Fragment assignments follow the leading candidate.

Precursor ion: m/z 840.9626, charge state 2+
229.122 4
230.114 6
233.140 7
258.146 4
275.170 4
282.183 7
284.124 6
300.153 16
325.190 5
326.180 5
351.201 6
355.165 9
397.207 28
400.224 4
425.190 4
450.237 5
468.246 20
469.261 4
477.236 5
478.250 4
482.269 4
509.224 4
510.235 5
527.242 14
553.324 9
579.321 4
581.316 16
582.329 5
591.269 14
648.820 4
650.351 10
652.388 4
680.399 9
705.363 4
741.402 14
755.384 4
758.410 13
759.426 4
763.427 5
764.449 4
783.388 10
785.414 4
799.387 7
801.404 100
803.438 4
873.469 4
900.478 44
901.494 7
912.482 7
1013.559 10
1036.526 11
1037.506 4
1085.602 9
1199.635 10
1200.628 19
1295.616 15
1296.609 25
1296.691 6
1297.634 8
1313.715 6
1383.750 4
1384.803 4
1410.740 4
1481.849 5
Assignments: 801.404 (y(7)), 900.478 (y(8)), 397.207 (int. PALD), 468.246 (int. PALDA), 300.153 (int. ALD), 527.242 (int. PINSD), 591.269 (y(5)), 1013.559 (y(9)), 650.351 (b(7)-H2O), 1199.635 (y(11)), 783.388 (y(7)-H2O), 282.183 (int. IPA), 351.201 (b(4)-H2O), 763.427 (b(8)-H2O), 477.236 (y(4)), 1383.750 (y(13)), 258.146 (y(2)-NH3), 579.321 (b(6)-H2O), 275.170 (y(2))
Possible identities:
1) SIPALDALVPINSDQK (confidence 99%)
PTMs: none; Elemental formula: C74H125N19O25; Calculated monoisotopic mass: 1679.9094 Da; Mass error: +0.7 ppm; Explained intensity: 50%; Bond coverage: 8 of 15; Order not shown by the fragments: S1-P3, A4-L5, D6-A7, P10-I11, S13-D14, Q15-K16

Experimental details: Organism(s): Oncorhynchus mykiss. Sample conditions: material: posterior intestinal mucosa; treatment: Yersinia ruckeri biotype 1 (CSF007-82) bath exposure; time: 3 days post exposure; extract: FASP tryptic digest. The enzyme used for digestion was trypsin. The measurements were made on TripleTOF 5600.